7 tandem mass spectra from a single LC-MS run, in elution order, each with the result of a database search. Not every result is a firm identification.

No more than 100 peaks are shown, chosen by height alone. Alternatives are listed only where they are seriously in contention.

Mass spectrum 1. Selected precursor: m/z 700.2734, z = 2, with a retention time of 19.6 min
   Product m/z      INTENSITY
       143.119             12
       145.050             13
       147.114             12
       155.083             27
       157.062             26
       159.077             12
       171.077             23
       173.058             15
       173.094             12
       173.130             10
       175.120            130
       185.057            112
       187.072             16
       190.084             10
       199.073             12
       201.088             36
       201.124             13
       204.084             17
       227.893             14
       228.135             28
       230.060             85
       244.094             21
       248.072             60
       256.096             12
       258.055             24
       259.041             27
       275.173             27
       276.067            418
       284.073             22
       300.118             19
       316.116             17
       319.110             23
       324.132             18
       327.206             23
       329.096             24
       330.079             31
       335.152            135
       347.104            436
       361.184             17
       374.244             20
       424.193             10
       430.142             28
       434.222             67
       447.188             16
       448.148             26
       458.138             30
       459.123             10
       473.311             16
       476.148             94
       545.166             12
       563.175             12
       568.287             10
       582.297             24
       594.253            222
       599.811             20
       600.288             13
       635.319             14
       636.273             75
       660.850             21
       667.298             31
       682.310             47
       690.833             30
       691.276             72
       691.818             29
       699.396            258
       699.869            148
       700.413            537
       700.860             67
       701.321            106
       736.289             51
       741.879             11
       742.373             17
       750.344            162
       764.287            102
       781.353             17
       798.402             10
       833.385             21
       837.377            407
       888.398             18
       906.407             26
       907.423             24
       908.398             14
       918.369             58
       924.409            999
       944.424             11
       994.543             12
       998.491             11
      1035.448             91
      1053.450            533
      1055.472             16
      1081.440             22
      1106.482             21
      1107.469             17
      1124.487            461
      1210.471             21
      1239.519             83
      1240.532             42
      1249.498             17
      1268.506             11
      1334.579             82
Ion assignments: 159.077 = int DA-CO, 173.094 = int AE-CO, 175.120 = y1, 187.072 = int DA, 201.088 = int AE, 248.072 = a2, 258.055 = b2-H2O, 276.067 = b2, 316.116 = int DAE, 319.110 = a3, 329.096 = b3-H2O, 335.152 = y2, 347.104 = b3, 434.222 = y3, 458.138 = b4-H2O, 476.148 = b4, 545.166 = b5-H2O, 563.175 = b5, 594.253 = y4, 691.276 = precursor-H2O++, 750.344 = y5, 837.377 = y6, 924.409 = y7, 1035.448 = y8-H2O, 1053.450 = y8, 1106.482 = y9-H2O, 1107.469 = y9-NH3, 1124.487 = y9, 1239.519 = y10, 1240.532 = y10 M+1
Ranked matches:
1. C[Carbamidomethyl]DAESSK[Formyl]C[Carbamidomethyl]VC[Carbamidomethyl]R (0.90)
Modified residues: carbamidomethylation on C1, formylation on K7, carbamidomethylation on C8 and carbamidomethylation on C10
Theoretical neutral mass: 1398.5326 Da
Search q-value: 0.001
Taxon: Homo sapiens
Measured neutral mass: 1398.532 Da

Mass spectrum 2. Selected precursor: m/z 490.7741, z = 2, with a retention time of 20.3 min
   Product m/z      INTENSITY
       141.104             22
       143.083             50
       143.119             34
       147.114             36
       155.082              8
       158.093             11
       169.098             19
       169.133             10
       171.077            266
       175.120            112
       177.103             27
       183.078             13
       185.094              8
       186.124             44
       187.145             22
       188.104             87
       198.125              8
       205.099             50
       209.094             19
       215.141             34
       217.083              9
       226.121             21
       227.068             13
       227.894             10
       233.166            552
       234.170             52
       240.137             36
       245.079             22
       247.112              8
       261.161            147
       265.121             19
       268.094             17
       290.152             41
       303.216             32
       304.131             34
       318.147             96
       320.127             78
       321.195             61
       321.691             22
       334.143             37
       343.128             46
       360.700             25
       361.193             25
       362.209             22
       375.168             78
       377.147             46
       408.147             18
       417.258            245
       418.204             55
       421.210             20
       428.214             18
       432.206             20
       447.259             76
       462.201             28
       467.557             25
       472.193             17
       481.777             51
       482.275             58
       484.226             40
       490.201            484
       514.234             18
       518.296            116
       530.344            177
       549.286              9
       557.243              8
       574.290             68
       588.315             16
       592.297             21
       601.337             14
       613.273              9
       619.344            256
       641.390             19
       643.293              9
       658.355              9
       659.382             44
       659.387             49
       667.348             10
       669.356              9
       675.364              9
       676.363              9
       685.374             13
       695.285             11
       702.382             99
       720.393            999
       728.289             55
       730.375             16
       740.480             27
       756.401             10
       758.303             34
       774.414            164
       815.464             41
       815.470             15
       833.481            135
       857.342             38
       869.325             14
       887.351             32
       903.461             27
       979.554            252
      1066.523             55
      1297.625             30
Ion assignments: 147.114 = y1, 187.145 = int LT-CO, 215.141 = int LT, 233.166 = a2, 234.170 = a2 M+1, 261.161 = b2, 360.700 = y6++, 362.209 = b3, 447.259 = y3, 518.296 = y4, 601.337 = y5-H2O, 619.344 = y5, 702.382 = b6-NH3, 720.393 = y6, 815.464 = y7-H2O, 833.481 = y7
Ranked matches:
1. FLTTAK[Carbamidomethyl]DK (0.60)
2. FLTTAKD[Carbamidomethyl]K (0.10)
The peaks do not settle the modification site.
Measured neutral mass: 979.534 Da

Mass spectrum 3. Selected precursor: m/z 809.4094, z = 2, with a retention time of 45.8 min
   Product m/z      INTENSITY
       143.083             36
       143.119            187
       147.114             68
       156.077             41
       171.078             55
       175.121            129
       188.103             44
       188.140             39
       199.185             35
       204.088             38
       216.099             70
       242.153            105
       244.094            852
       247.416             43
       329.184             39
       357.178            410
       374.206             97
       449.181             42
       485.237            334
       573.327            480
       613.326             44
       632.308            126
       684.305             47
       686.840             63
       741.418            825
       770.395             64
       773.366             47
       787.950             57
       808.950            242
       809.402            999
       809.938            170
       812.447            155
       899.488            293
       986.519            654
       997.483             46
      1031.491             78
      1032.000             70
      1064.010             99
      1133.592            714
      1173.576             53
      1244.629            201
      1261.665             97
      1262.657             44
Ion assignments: 147.114 = y1, 216.099 = a2, 242.153 = int LQ, 244.094 = b2, 329.184 = a3, 357.178 = b3, 485.237 = b4, 573.327 = y5, 632.308 = b5, 741.418 = y7, 899.488 = y9, 986.519 = y10, 1133.592 = y11, 1244.629 = y12-NH3
Ranked matches:
1. [Carbamidomethyl]-ADLQFSSAPAPDTLK (0.75)
Measured neutral mass: 1616.804 Da

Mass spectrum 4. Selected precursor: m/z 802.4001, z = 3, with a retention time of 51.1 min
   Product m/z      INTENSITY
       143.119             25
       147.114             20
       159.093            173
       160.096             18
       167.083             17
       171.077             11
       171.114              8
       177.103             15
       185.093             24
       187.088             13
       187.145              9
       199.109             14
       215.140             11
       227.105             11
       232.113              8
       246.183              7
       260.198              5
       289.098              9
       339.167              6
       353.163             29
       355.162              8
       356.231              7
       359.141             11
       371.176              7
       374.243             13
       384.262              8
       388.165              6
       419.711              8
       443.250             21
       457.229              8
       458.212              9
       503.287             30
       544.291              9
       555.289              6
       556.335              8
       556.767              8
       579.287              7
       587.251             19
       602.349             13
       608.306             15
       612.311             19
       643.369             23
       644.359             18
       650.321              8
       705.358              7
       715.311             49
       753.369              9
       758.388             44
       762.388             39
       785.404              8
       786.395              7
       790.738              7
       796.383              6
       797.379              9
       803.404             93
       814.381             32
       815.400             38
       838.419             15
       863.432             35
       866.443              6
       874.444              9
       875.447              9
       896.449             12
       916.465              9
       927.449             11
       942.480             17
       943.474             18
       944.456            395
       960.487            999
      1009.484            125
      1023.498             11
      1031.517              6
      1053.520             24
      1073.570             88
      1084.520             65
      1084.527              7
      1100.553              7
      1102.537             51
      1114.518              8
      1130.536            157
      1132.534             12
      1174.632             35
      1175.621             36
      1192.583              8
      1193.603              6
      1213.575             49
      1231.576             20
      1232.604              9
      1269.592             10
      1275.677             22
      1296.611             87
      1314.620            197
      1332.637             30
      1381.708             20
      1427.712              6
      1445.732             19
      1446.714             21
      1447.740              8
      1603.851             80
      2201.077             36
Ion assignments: 147.114 = y1, 159.093 = W immonium, 160.096 = W immonium M+1, 171.114 = int PT-CO, 187.145 = int TL-CO, 199.109 = int PT, 215.140 = int TL, 246.183 = y2, 289.098 = int QC[Carbamidomethyl], 356.231 = y3-H2O, 359.141 = int PTC[Carbamidomethyl], 374.243 = y3, 384.262 = b3, 388.165 = int QC[Carbamidomethyl]V, 458.212 = int PTC[Carbamidomethyl]V, 503.287 = y4, 544.291 = b4, 556.767 = b9-H2O++, 587.251 = int PTC[Carbamidomethyl]VE, 602.349 = y5, 643.369 = b5, 715.311 = int PTC[Carbamidomethyl]VEQ, 758.388 = b6, 762.388 = y6, 815.400 = b7, 863.432 = y7, 916.465 = a8, 942.480 = y8-H2O, 943.474 = y8-NH3, 944.456 = b8, 960.487 = y8, 1073.570 = y9, 1102.537 = a9, 1130.536 = b9, 1174.632 = y10, 1213.575 = b10-H2O, 1231.576 = b10, 1275.677 = y11, 1314.620 = b11-H2O, 1332.637 = b11, 1427.712 = b12-H2O, 1445.732 = b12
Ranked matches:
1. K[Methyl]IQC[Carbamidomethyl]VDGEWTTLPTC[Carbamidomethyl]VEQVK (0.90)
Modified residues: methylation on K1, carbamidomethylation on C4 and carbamidomethylation on C15
Theoretical neutral mass: 2404.1767 Da
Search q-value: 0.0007
Taxon: Homo sapiens
Measured neutral mass: 2404.178 Da

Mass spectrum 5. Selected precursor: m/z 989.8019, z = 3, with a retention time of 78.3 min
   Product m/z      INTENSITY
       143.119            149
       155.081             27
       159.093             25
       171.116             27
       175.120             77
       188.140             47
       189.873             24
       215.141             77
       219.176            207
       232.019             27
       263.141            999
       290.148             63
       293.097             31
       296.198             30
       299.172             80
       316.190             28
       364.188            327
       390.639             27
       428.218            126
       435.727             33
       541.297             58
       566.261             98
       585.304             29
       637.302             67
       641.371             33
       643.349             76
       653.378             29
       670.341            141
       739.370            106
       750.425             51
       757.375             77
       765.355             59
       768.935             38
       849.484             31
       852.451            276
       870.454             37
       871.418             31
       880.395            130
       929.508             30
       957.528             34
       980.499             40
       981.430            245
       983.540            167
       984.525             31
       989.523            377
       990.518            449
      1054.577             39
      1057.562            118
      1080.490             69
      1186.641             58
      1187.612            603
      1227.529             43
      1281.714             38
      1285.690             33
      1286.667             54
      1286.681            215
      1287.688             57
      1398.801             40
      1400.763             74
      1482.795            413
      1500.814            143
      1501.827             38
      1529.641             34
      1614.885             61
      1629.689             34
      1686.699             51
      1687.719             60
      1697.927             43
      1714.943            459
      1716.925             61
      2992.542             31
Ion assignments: 143.119 = a1, 171.116 = b1, 175.120 = y1, 290.148 = y2, 299.172 = b2, 428.218 = b3, 541.297 = b4, 566.261 = y4, 637.302 = y5, 670.341 = b5, 739.370 = b6-H2O, 757.375 = b6, 765.355 = y6, 852.451 = b7-H2O, 870.454 = b7, 880.395 = y7, 981.430 = y8, 983.540 = b8, 1054.577 = b9, 1080.490 = y9, 1227.529 = y10, 1281.714 = b11, 1629.689 = y14, 1686.699 = y15
Ranked matches:
1. [Carbamidomethyl]-LQELESLIANLGTGDEM[Oxidation]VTDQAFEDR (0.75)
Measured neutral mass: 2966.384 Da

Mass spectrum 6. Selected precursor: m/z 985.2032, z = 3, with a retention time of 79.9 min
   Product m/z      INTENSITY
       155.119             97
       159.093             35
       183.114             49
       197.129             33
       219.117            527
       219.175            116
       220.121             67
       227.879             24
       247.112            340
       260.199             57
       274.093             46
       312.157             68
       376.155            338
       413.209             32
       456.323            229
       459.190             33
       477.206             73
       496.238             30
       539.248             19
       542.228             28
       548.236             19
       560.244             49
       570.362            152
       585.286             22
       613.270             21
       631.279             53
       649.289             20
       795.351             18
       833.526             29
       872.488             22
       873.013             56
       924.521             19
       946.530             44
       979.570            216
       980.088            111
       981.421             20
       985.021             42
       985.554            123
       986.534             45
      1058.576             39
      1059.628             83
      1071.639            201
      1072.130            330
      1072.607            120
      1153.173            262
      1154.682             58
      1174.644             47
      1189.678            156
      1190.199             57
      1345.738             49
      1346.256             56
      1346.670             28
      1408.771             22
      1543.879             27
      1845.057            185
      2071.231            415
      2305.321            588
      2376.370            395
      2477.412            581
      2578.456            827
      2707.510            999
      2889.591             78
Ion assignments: 183.114 = b2-CH4SO, 197.129 = int PV, 219.117 = a2, 220.121 = a2 M+1, 247.112 = b2, 260.199 = y2, 312.157 = b3-CH4SO, 376.155 = b3, 456.323 = y4, 459.190 = b4-H2O, 477.206 = b4, 560.244 = b5-H2O, 570.362 = y5, 631.279 = b6-H2O, 649.289 = b6, 946.530 = y8, 979.570 = y17++, 1059.628 = y9, 1071.639 = y19++, 1153.173 = y20++, 1174.644 = y10, 1345.738 = y24-NH3++, 1543.879 = y13, 1845.057 = y16, 2071.231 = y18, 2305.321 = y20, 2376.370 = y21, 2477.412 = y22, 2578.456 = y23, 2707.510 = y24
Ranked matches:
1. M[Oxidation]VETTAYALLTSLNLK[Methyl]DINYVNPVIK (0.85)
Modified residues: oxidation on M1 and methylation on K16
Theoretical neutral mass: 2952.5882 Da
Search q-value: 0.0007
Taxon: Homo sapiens
Measured neutral mass: 2952.588 Da

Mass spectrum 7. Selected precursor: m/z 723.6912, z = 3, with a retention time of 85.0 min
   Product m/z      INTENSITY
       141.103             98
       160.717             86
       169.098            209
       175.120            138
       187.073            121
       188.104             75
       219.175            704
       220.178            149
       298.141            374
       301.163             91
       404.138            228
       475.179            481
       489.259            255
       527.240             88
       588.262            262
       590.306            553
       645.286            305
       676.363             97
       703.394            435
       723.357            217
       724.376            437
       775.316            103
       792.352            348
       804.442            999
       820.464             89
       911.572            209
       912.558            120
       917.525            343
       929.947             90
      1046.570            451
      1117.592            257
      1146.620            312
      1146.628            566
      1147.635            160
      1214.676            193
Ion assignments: 141.103 = int PA-CO, 169.098 = int PA, 175.120 = y1, 298.141 = int PAE, 404.138 = b2, 475.179 = b3, 489.259 = y3, 588.262 = b4, 590.306 = y4, 645.286 = b5, 703.394 = y5, 792.352 = b6, 804.442 = y6, 917.525 = y7, 1046.570 = y8, 1117.592 = y9
Ranked matches:
1. [Carbamidomethyl]-C[Carbamidomethyl]WALGFYPAEITLTWQR (0.75)
Measured neutral mass: 2168.052 Da

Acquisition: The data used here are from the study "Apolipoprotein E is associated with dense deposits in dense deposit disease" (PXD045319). Taxon: Homo sapiens. Sample conditions: material: laser-microdissected glomeruli (FFPE kidney biopsy); clinical group: dense deposit disease. Digestion was done with trypsin.